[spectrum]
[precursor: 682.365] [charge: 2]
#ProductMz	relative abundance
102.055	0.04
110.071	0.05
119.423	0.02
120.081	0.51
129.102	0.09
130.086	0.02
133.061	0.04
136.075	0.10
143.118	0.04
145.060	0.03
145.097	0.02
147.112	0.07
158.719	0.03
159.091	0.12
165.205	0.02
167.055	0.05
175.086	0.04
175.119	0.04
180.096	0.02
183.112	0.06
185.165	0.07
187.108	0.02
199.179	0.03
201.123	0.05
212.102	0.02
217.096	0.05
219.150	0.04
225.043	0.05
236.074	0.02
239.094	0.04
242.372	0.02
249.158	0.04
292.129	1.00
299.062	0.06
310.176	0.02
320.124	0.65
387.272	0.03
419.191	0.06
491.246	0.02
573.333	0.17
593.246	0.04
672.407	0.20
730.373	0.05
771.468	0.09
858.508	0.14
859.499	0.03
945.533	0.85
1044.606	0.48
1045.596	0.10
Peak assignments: 175.119 y1, 387.272 y3, 573.333 y5, 672.407 y6, 771.468 y7, 858.508 y8, 945.533 y9, 1044.606 y10, 320.124 b2, 419.191 b3, 593.246 b5, 145.060 a1, 292.129 a2, 187.108 int. VS, 102.055 Imm-E, 120.081 Imm-F
Peptide: D(+57.02)FVSSVVGEIVR, weak; (+57.02)-DFVSSVVGEIVR, very weak
Positional isomers that this scan does not fully resolve.

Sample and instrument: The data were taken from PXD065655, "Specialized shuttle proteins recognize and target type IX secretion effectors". Sample organism: Flavobacterium johnsoniae. Conditions of this sample: strain: CJ1827 (streptomycin-resistant derivative of ATCC 17061); material: cell lysate; medium: Casitone Yeast Extract (CYE); extract: anti-GFP co-immunoprecipitation after DSSO cross-linking. Enzymatic digestion was performed using trypsin. What were the spectra measured on? Q Exactive Plus. These are deconvoluted peaks, so an ion of higher charge, the precursor included, can appear at its 1+ m/z.